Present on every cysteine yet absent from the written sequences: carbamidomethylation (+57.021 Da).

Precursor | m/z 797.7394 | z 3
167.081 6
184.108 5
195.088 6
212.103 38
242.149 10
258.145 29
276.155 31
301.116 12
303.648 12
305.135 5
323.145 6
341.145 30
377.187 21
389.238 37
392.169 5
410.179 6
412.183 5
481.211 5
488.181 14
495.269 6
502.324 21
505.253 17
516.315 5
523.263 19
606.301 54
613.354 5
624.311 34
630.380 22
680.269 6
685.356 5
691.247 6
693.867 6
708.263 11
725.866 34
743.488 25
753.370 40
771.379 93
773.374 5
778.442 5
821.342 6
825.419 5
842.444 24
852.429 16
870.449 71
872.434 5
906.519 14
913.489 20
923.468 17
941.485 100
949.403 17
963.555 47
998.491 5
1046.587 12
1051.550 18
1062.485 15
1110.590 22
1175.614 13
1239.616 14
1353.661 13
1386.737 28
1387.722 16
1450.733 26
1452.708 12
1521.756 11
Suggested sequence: HGQSITFVAPNEM[+15.9949]GYLQIIEK, 99%
Modified residues: oxidation on M13 | Formula: C107H167N27O33S | Monoisotopic mass: 2390.1940 Da | Precursor error: +1.0 ppm | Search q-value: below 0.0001 | Observed mass: 2390.196 Da
Identified fragments:
167.081 6 n/a
184.108 5 int. PN-CO
195.088 6 b2
212.103 38 int. PN
242.149 10 int. LQ
258.145 29 y2-H2O
276.155 31 y2
301.116 12 n/a
303.648 12 n/a
305.135 5 b3-H2O
323.145 6 b3
341.145 30 int. PNE
377.187 21 b7-H2O²⁺
389.238 37 y3
392.169 5 b4-H2O
410.179 6 b4
412.183 5 int. APNE
481.211 5 int. M[+15.9949]GYL
488.181 14 int. PNEM[+15.9949]
495.269 6 a5
502.324 21 y4
505.253 17 b5-H2O
516.315 5 n/a
523.263 19 b5
606.301 54 b6-H2O
613.354 5 y5-NH3
624.311 34 b6
630.380 22 y5
680.269 6 n/a
685.356 5 n/a
691.247 6 n/a
693.867 6 y12-CH4SO²⁺
708.263 11 int. PNEM[+15.9949]GY
725.866 34 y12²⁺
743.488 25 n/a
753.370 40 b7-H2O
771.379 93 b7
773.374 5 n/a
778.442 5 n/a
821.342 6 n/a
825.419 5 n/a
842.444 24 n/a
852.429 16 b8-H2O
870.449 71 b8
872.434 5 n/a
906.519 14 y7
913.489 20 a9
923.468 17 b9-H2O
941.485 100 b9
949.403 17 n/a
963.555 47 y8
998.491 5 n/a
1046.587 12 y9-CH4SO
1051.550 18 n/a
1062.485 15 n/a
1110.590 22 y9
1175.614 13 n/a
1239.616 14 y10
1353.661 13 y11
1386.737 28 y12-CH4SO
1387.722 16 n/a
1450.733 26 y12
1452.708 12 n/a
1521.756 11 y13

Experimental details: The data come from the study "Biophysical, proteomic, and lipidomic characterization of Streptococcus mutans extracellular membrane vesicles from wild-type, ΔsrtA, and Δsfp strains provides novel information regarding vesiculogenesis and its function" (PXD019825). Material from Streptococcus mutans serotype C was analysed. Experimental condition: material: cytoplasmic membrane; medium: Terleckyj defined medium; genotype: srtA deletion. Peptides were generated by digestion with trypsin. Recorded on Q Exactive HF.